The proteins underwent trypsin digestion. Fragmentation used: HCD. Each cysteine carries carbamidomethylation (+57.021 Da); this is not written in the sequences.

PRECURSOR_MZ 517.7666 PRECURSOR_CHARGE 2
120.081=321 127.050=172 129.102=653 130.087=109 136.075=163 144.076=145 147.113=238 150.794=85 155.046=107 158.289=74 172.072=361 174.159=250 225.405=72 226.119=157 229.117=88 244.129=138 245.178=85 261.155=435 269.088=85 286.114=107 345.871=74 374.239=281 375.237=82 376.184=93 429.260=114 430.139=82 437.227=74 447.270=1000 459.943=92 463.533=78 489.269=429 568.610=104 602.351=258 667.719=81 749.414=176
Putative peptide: NGNFLDINK
Assignment confidence: 0.99
Not ruled out: n/a
Molecular formula: C45H71N13O15 | Calculated mass: 1033.5193 Da | Mass error: -0.6 ppm | Matched intensity: 59% | Cleavages seen: 7 of 8
What each peak is:
y1 147.11
y2 261.16
y3 374.24
y4 489.27
y5 602.35
y6 749.41
b2 172.07
b3 286.11
y1-H2O 129.10
y1-NH3 130.09
y2-NH3 244.13
b2-NH3 155.05
b3-NH3 269.09
a2 144.08
LD internal 229.12
FLD internal 376.18
immonium F 120.08